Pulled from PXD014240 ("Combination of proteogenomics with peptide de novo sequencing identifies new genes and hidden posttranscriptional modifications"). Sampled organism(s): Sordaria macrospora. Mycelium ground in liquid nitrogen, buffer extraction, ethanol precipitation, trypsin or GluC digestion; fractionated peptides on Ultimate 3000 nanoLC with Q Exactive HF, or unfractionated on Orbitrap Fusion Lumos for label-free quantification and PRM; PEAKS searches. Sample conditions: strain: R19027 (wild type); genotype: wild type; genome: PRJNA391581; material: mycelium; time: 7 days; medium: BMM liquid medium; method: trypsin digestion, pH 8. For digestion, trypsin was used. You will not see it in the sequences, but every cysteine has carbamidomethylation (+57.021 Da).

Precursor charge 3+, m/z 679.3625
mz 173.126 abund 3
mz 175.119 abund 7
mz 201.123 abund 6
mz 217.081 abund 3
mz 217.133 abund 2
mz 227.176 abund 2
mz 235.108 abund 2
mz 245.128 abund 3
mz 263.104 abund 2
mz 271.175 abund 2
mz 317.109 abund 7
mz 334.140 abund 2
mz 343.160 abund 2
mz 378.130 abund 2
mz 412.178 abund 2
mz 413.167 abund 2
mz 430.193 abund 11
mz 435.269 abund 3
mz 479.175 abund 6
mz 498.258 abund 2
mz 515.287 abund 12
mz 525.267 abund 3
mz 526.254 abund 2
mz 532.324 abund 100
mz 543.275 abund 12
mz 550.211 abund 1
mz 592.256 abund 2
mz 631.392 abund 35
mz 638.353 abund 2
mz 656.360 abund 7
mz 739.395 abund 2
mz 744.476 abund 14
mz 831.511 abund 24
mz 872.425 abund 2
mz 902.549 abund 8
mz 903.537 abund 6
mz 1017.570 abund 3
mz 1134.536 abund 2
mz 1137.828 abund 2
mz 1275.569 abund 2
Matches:
- ISNDLITDFDASLVPFLR - secure
Mods: none; Molecular formula: C93H146N22O29; Bonds covered: 13 of 17; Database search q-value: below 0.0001; Observed mass: 2035.066 Da
Explained peaks: 173.126 a2+; 175.119 y1+; 201.123 b2+; 217.081 TD internal; 217.133 PF-CO internal; 227.176 LI internal; 235.108 DF-CO internal; 245.128 PF internal; 263.104 DF internal; 271.175 y2-NH3+; 317.109 SND internal; 334.140 FDA internal; 343.160 NDL internal; 378.130 DFD internal; 412.178 b4-H2O+; 413.167 b4-NH3+; 430.193 b4+; 435.269 y3+; 479.175 TDFD internal; 525.267 b5-H2O+; 526.254 b5-NH3+; 532.324 y4+; 543.275 b5+; 631.392 y5+; 638.353 b6-H2O+; 656.360 b6+; 739.395 b7-H2O+; 744.476 y6+; 831.511 y7+; 872.425 b8+; 902.549 y8+; 1017.570 y9+; 1134.536 b10+; 1275.569 b12-NH3+